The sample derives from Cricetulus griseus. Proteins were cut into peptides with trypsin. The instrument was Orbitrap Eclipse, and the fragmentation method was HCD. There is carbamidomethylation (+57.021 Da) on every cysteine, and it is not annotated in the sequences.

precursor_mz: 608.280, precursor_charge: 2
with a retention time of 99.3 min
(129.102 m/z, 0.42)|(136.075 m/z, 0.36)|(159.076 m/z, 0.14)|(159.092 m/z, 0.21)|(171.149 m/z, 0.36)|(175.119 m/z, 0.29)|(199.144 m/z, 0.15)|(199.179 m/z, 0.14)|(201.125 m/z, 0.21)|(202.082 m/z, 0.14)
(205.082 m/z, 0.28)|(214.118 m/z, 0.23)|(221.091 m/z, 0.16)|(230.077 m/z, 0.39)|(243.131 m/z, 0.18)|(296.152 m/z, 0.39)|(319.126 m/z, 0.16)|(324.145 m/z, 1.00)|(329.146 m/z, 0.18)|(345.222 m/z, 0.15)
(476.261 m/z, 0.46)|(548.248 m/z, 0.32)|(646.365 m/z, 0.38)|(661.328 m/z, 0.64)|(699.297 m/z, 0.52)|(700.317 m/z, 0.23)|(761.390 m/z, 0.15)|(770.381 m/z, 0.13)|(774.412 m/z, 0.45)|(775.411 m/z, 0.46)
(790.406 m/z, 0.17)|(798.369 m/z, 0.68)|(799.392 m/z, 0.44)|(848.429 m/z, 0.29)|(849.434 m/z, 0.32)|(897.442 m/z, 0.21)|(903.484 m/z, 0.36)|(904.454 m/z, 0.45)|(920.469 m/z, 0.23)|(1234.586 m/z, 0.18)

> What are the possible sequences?
HWPFMVVNDA (very strong, 99%)

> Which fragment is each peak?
{"imm. W": 159.092, "y2": 205.082, "a2": 296.152, "y3": 319.126, "b2": 324.145, "internal VND": 329.146, "b5": 699.297, "a6": 770.381, "b6": 798.369, "b7": 897.442}

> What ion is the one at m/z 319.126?
The m/z 319.126 peak is y3, meaning the last 3 residues (NDA), charge 1+.

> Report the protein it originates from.
Heat shock cognate 71 kDa protein (HSPA8, P19378), residues 89 to 98 (other genes whose proteins hold it: 4).